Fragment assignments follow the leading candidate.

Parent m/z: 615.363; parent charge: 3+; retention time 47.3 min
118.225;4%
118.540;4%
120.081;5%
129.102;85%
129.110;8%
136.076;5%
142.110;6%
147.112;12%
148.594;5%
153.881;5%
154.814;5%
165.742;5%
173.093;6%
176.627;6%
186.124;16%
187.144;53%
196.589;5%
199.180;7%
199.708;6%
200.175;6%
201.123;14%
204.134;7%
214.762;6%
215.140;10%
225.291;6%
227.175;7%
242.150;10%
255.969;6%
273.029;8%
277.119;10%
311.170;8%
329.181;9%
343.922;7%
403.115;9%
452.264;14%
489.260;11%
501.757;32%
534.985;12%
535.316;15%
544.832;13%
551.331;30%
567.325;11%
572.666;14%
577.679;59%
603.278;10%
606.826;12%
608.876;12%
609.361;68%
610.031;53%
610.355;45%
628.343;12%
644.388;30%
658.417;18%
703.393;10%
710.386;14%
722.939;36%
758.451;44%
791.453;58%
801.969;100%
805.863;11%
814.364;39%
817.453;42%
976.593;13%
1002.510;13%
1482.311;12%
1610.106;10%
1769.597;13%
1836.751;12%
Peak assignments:
147.112  y1
204.134  y2
644.388  y7
791.453  y8
544.832  y11(2+)
608.876  y12(2+)
658.417  y13(2+)
722.939  y14(2+)
758.451  y15(2+)
801.969  y16(2+)
534.985  y16(3+)
577.679  y17(3+)
242.150  b2
329.181  b3
628.343  b6
129.102  y1-18
186.124  y2-18
311.170  b3-18
609.361  p-18(3+)
120.081  imm(F)
535.316  y16(3+)+i
Candidates, best first:
* (ac)-AKSAEVKLAIFGRAGVGK (prob. 0.99)
Elemental formula: C83H142N24O23; Calculated mass: 1843.0680 Da; Explained intensity: 50%; Bonds covered: 11 of 17; Protein: Ras-related and estrogen-regulated growth inhibitor (RERG, Q96A58); Organism: Homo sapiens; Neutral mass: 1843.067 Da

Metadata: The analysed material came from Homo sapiens. Proteolysis: trypsin. Precursors were fragmented using HCD.